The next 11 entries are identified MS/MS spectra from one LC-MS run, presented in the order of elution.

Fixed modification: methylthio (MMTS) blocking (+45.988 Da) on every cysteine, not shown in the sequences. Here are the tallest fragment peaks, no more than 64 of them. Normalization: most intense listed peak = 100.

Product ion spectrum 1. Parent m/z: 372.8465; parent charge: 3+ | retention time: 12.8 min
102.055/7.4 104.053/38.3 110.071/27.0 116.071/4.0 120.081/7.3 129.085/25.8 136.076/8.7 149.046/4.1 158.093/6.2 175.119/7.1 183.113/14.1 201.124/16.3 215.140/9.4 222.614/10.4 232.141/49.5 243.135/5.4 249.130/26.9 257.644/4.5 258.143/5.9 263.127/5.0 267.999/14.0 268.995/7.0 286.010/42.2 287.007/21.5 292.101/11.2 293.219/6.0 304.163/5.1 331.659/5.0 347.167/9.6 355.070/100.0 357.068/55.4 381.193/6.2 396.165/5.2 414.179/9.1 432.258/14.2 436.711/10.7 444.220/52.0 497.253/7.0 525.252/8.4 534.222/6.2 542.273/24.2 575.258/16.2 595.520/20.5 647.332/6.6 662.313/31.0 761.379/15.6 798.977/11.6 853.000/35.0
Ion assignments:
175.12	y1 +R
232.14	y2 +G
347.17	y3 +D
444.22	y4 +P
222.61	y4^2
575.26	y5 +M
258.14	b2 +KE
542.27	b4 +FH
158.09	y1-NH3
263.13	b4-NH3^2
396.17	int. EFH-H2O
414.18	int. EFH
102.06	E immonium
104.05	M immonium
110.07	H immonium
120.08	F immonium
Candidates, best first: {"KEFHMPDGR": "firm, 99%"}
Theoretical neutral mass: 1115.5182 Da
Mass error: -0.5 ppm
Bond coverage: 6 of 8
Source protein: Vitellogenin (EOD39_13742, A0A662YPA3)
Order not fixed by the main ion series: K1-E2, F3-H4

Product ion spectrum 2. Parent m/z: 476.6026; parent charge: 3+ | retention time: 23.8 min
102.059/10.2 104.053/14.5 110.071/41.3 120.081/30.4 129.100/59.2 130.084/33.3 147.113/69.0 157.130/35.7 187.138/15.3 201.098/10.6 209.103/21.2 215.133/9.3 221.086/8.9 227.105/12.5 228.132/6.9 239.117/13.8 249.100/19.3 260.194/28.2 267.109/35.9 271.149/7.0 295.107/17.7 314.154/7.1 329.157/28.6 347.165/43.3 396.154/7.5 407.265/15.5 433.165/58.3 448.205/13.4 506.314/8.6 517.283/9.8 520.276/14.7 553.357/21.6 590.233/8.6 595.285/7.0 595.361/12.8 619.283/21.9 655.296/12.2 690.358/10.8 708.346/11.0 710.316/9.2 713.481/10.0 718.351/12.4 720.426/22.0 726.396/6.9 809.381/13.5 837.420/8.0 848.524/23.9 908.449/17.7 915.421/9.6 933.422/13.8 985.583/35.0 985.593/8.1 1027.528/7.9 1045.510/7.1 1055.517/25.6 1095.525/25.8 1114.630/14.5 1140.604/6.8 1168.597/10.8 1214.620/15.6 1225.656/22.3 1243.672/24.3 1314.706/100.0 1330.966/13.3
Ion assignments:
147.11	y1 +K
260.19	y2 +L
407.27	y3 +F
720.43	y6 +DVV
848.52	y7 +K
985.58	y8 +H
1114.63	y9 +E
1243.67	y10 +E
1314.71	y11 +A
1168.60	b10
130.08	y1-NH3
1225.66	y10-H2O
690.36	b6-H2O
1140.60	a10
396.15	int. EEH
110.07	H immonium
120.08	F immonium
Candidates, best first: {"LAEEHKDVVFLK": "firm, 99%"}
Theoretical neutral mass: 1426.7820 Da
Mass error: +2.8 ppm
Bond coverage: 9 of 11
Order not fixed by the main ion series: D7-V9

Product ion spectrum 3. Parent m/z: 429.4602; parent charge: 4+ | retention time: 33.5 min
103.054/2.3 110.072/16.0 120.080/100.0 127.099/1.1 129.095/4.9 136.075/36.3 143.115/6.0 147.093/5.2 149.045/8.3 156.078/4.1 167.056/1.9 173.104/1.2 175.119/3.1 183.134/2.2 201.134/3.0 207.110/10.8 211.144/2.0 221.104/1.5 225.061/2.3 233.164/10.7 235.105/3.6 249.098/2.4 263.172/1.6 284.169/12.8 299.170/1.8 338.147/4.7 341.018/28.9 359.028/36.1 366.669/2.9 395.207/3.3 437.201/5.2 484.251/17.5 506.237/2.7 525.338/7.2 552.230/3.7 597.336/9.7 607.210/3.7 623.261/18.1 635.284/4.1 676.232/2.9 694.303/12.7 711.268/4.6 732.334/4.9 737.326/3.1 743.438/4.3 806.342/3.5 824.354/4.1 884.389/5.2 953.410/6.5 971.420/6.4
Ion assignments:
284.17	y2 +HK
207.11	y3^2 +E
484.25	y4 +A
597.34	y5 +L
299.17	y5^2
884.39	b8
971.42	b9 +S
395.21	y3-H2O
953.41	b9-H2O
233.16	a2
235.11	int. SF
338.15	int. AEH
110.07	H immonium
120.08	F immonium
Candidates, best first: {"FLQDHGADSFLAEHK": "good, 90%"}
Theoretical neutral mass: 1713.8111 Da
Mass error: +0.4 ppm
Bond coverage: 6 of 14
Order not fixed by the main ion series: F1-D8, H14-K15

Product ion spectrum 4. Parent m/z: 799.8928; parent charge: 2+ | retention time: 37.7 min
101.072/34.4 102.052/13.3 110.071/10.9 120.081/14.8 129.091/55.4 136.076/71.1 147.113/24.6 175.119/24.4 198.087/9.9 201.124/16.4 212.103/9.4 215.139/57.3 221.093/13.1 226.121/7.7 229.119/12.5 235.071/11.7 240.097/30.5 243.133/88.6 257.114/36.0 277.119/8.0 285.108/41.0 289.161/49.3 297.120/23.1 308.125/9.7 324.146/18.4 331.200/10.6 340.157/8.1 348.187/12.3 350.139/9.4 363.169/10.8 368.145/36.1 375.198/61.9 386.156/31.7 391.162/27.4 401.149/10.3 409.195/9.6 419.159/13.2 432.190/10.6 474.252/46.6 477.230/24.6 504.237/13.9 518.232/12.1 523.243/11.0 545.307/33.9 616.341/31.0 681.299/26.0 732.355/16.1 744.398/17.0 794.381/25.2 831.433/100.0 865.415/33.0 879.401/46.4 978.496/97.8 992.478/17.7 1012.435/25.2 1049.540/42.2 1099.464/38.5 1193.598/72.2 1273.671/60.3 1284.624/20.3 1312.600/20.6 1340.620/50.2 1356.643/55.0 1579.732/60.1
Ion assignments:
147.11	y1 +K
375.20	y4 +GGN
545.31	y6 +AV
616.34	y7 +A
744.40	y8 +Q
831.43	y9 +S
978.50	y10 +F
1049.54	y11 +A
1193.60	y13 +GS
1356.64	y14 +Y
243.13	b2 +IE
215.14	a2
308.13	int. YGS
101.07	Q immonium
120.08	F immonium
136.08	Y immonium
Candidates, best first: {"IEYGSAFSQAAVGGNK": "firm, 99%"}
Theoretical neutral mass: 1597.7736 Da
Mass error: -1.6 ppm
Bond coverage: 10 of 15
Order not fixed by the main ion series: I1-E2, G4-S5, A11-V12, G13-N15

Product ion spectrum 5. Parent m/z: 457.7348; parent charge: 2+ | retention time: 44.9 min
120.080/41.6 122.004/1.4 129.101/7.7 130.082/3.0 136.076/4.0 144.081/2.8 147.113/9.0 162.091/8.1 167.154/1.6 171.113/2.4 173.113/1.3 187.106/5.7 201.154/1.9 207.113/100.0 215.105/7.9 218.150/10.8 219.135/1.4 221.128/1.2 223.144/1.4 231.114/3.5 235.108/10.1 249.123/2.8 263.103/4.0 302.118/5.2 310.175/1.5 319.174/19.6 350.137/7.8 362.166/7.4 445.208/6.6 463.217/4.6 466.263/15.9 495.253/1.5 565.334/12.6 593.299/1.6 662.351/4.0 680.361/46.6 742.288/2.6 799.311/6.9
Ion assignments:
147.11	y1 +K
218.15	y2 +A
466.26	y4 +FT
565.33	y5 +V
680.36	y6 +D
235.11	b2 +SF
350.14	b3 +D
129.10	y1-H2O
662.35	y6-H2O
207.11	a2
187.11	int. DV-CO
215.11	int. DV
221.13	int. FT-CO
231.11	int. FT-H2O
249.12	int. FT
263.10	int. FD
463.22	int. DVFT
120.08	F immonium
Candidates, best first: {"SFDVFTAK": "firm, 99%"}
Theoretical neutral mass: 913.4545 Da
Mass error: +0.6 ppm
Bond coverage: 5 of 7
Source protein: Cystatin-B (EOD39_17489, A0A444V3A7)
Order not fixed by the main ion series: S1-F2, F5-T6

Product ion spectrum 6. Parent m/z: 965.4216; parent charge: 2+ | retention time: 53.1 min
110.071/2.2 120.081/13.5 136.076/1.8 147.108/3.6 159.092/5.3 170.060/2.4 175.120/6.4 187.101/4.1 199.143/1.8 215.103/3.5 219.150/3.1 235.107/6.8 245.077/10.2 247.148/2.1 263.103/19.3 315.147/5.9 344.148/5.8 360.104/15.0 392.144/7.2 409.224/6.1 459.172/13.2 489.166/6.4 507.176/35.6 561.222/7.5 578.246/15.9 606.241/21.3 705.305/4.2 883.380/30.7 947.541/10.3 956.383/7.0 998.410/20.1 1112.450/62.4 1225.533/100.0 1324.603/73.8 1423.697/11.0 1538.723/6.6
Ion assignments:
175.12	y1 +R
409.22	y3 +SF
883.38	y7
998.41	y8 +D
1112.45	y9 +N
1225.53	y10 +L
1324.60	y11 +V
1538.72	y13 +DV
263.10	b2 +FD
392.14	b3 +E
507.18	b4 +D
606.24	b5 +V
705.31	b6 +V
489.17	b4-H2O
235.11	a2
578.25	a5
199.14	int. VV
215.10	int. DV
245.08	int. DE
344.15	int. EDV
360.10	int. DED
459.17	int. DEDV
120.08	F immonium
Candidates, best first: {"FDEDVVLNDSEEESFR": "firm, 99%"}
Theoretical neutral mass: 1928.8276 Da
Mass error: +0.6 ppm
Bond coverage: 10 of 15
Source protein: Reticulocalbin-2-like (RCN2, A0AAD8CWV6)
Order not fixed by the main ion series: F1-D2, S10-E13, S14-F15

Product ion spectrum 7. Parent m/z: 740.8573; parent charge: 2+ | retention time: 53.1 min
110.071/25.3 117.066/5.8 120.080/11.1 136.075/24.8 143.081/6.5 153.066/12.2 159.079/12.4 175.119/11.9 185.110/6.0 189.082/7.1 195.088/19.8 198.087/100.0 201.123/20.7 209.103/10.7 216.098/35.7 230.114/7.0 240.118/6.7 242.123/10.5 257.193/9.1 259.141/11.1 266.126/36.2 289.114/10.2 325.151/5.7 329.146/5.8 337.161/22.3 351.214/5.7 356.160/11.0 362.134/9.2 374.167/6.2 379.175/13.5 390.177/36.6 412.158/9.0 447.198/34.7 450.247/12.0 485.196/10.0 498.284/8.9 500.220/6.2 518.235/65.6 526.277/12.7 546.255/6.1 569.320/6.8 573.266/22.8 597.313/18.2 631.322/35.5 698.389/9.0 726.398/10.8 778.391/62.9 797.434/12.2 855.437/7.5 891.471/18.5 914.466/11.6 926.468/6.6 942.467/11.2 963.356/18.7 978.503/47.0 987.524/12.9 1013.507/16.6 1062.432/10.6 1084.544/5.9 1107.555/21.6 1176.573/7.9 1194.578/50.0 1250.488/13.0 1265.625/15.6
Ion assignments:
390.18	y3 +HAY
447.20	y4 +G
518.24	y5 +A
631.32	y6 +I
778.39	y7 +F
891.47	y8 +L
978.50	y9 +S
1107.56	y10 +E
1194.58	y11 +S
1265.63	y12 +A
216.10	b3 +GSA
374.17	b5 +AS
1176.57	y11-H2O
198.09	b3-H2O
356.16	b5-H2O
485.20	b6-H2O
117.07	a2
143.08	int. AA
195.09	int. GH
201.12	int. SL
209.10	int. HA
230.11	int. SAA
266.13	int. AGH
337.16	int. AGHA
110.07	H immonium
120.08	F immonium
136.08	Y immonium
Candidates, best first: {"GSAASESLFIAGHAY": "firm, 99%"}
Theoretical neutral mass: 1479.6994 Da
Mass error: +0.4 ppm
Bond coverage: 10 of 14
Order not fixed by the main ion series: G1-A3, H13-Y15

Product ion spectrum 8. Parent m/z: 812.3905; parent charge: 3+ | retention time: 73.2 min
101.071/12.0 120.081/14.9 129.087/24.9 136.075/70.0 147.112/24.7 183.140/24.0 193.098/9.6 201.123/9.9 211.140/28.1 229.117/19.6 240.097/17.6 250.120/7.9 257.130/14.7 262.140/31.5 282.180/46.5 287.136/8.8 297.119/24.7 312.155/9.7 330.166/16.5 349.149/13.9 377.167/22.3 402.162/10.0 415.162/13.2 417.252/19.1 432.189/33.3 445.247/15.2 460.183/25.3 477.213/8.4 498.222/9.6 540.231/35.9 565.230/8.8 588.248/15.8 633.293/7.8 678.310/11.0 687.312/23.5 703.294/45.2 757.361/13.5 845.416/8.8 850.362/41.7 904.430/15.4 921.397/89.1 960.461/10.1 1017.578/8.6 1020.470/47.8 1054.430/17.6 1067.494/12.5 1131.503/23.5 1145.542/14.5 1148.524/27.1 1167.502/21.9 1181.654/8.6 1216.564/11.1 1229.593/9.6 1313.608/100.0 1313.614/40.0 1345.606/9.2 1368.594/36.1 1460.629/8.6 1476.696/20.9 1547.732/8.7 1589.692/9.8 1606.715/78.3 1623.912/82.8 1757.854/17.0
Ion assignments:
147.11	y1 +K
845.42	y6
960.46	y7 +D
1145.54	y9 +NA
1216.56	y10 +A
1313.61	y11 +P
1476.70	y12 +Y
1547.73	y13 +A
1757.85	y15 +PL
229.12	b2 +ID
330.17	b3 +T
678.31	b6 +ANY
312.16	b3-H2O
498.22	b5-NH3
757.36	b7-H2O
201.12	a2
282.18	int. PLA
287.14	int. TAN
349.15	int. ANY
402.16	int. DTAN
445.25	int. YPLA
136.08	Y immonium
Candidates, best first: {"IDTANYPLAYPANADCHWLIK": "firm, 99%"}
Theoretical neutral mass: 2434.1450 Da
Mass error: +1.9 ppm
Bond coverage: 11 of 20
Order not fixed by the main ion series: I1-D2, A4-Y6, P7-L8, N13-A14, C16-I20
Probable second peptide in the scan: QQGYQVAFYYDDK (2+, m/z 812.87): y2 262.14, y3 377.17, b4 477.21, y4 540.23, y5 703.29, y6 850.36, y7 921.40, y8 1020.47, y9 1148.52

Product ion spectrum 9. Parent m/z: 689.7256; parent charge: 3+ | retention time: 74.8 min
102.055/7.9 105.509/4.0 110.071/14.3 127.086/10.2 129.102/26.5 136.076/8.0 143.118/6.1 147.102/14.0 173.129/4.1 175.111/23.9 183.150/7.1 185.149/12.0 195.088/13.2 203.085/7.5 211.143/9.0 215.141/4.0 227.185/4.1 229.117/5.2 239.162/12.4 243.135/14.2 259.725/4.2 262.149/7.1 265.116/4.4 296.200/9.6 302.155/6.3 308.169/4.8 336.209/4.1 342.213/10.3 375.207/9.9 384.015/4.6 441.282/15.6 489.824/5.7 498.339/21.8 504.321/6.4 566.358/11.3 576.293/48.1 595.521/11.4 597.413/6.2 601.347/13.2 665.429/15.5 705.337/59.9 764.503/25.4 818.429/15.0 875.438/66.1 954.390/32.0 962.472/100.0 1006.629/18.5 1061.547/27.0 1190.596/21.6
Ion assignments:
576.29	y5
705.34	y6 +E
818.43	y7 +L
875.44	y8 +G
962.47	y9 +S
1061.55	y10 +V
1190.60	y11 +E
342.21	b3 +VNK
441.28	b4 +V
764.50	b7 +PLL
1006.63	b9 +LE
183.15	int. PL-CO
211.14	int. PL
215.14	int. LE-CO
229.12	int. EV
243.14	int. LE
566.36	int. PLLLE
102.06	E immonium
Candidates, best first: {"VNKVPLLLEVSGLEGNMVR": "firm, 99%"}
Theoretical neutral mass: 2066.1558 Da
Mass error: -0.4 ppm
Bond coverage: 10 of 18
Source protein: Neutral alpha-glucosidase AB (GANAB, A0AAD8CQL2)
Order not fixed by the main ion series: V1-K3, P5-L7, G15-R19

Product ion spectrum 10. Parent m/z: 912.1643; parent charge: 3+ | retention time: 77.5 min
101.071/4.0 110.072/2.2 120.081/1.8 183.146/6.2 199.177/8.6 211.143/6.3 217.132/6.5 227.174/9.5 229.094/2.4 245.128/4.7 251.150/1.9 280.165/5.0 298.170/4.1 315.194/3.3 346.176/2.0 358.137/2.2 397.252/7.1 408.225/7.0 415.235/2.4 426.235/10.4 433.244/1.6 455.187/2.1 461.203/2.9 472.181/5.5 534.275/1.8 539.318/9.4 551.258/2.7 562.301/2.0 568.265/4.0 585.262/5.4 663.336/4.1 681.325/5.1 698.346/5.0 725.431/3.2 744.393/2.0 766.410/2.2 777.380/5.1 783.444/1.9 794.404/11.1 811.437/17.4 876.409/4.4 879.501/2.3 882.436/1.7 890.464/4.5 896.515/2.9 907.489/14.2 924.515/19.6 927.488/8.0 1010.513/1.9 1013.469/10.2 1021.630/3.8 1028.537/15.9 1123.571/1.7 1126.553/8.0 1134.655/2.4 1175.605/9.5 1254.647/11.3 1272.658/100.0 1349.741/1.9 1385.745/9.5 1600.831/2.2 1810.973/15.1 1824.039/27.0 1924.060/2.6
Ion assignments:
397.25	y3 +HIK
725.43	y7
927.49	y9 +DS
1028.54	y10 +T
1175.61	y11 +F
1272.66	y12 +P
1385.75	y13 +L
1600.83	y15 +SQ
1810.97	y17 +PL
1924.06	y18 +I
1254.65	y23^2
227.17	b2 +LL
811.44	b7
924.52	b8 +I
1134.66	b10 +PL
1349.74	b12 +SQ
794.40	b7-NH3
907.49	b8-NH3
896.52	a8
211.14	int. IP
217.13	int. PF-CO
229.09	int. NN
245.13	int. PF
251.15	int. IH
346.18	int. PFT
358.14	int. NNE
426.24	int. PLSQ
461.20	int. PFTD
472.18	int. NNNE
539.32	int. PLSQL
101.07	Q immonium
110.07	H immonium
120.08	F immonium
Candidates, best first: {"LLINNNEIPLSQLPFTDSSGAIHIK": "good, 90%"}
Theoretical neutral mass: 2733.4701 Da
Mass error: +0.3 ppm
Bond coverage: 11 of 24
Source protein: Vitellogenin (EOD39_13742, A0A662YPA3)
Order not fixed by the main ion series: I3-E7, P9-L10, S11-Q12, D17-S18, S19-I22, H23-K25

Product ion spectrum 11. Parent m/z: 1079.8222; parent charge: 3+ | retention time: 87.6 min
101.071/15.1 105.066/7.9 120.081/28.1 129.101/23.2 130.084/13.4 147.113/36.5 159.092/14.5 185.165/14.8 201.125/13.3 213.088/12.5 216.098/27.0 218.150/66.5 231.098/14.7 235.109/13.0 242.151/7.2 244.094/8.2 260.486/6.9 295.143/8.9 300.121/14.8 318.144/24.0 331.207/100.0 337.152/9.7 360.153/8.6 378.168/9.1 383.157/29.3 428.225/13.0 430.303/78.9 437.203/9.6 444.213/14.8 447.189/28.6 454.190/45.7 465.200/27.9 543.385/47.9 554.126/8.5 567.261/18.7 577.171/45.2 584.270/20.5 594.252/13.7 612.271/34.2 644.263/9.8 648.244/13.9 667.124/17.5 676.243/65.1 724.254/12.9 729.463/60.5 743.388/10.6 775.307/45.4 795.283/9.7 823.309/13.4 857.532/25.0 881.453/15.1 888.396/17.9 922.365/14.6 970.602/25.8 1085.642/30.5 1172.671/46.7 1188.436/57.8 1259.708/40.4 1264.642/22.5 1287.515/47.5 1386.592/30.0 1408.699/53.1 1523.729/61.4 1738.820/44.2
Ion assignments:
147.11	y1 +K
218.15	y2 +A
430.30	y4 +VL
543.39	y5 +I
729.46	y6 +W
857.53	y7 +Q
970.60	y8 +L
1085.64	y9 +D
1172.67	y10 +S
1259.71	y11 +S
1408.70	y12 +C
1523.73	y13 +D
1738.82	y15 +SQ
235.11	b2 +FS
465.20	b4 +TE
612.27	b5 +F
1188.44	b10
1287.52	b11 +V
1386.59	b12 +V
129.10	y1-H2O
130.08	y1-NH3
201.13	y2-NH3
318.14	b3-H2O
447.19	b4-H2O
594.25	b5-H2O
437.20	a4
584.27	a5
213.09	int. PD
216.10	int. SQ
231.10	int. TE
242.15	int. LQ
244.09	int. QD
300.12	int. PDS
378.17	int. TEF
444.21	int. LSQD
676.24	int. PDSCQV
101.07	Q immonium
120.08	F immonium
159.09	W immonium
Candidates, best first: {"FSTEFPDSCQVVLSQDCSSDLQWIVLAK": "firm, 99%"}
Theoretical neutral mass: 3236.4538 Da
Mass error: -2.8 ppm
Bond coverage: 19 of 27
Order not fixed by the main ion series: F1-S2, T3-E4, P6-Q10, S14-Q15, V25-L26

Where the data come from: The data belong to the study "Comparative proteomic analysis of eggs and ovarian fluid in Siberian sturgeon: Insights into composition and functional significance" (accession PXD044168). The sample is from Acipenser baerii. Comparative proteomic study of eggs and ovarian fluid collected from the same five hormonally stimulated Siberian sturgeon females in the spawning season. The aim was to characterise the protein composition of both materials and identify differentially abundant proteins and their functions. Protease: trypsin. Instrument of acquisition: Orbitrap Exploris 480.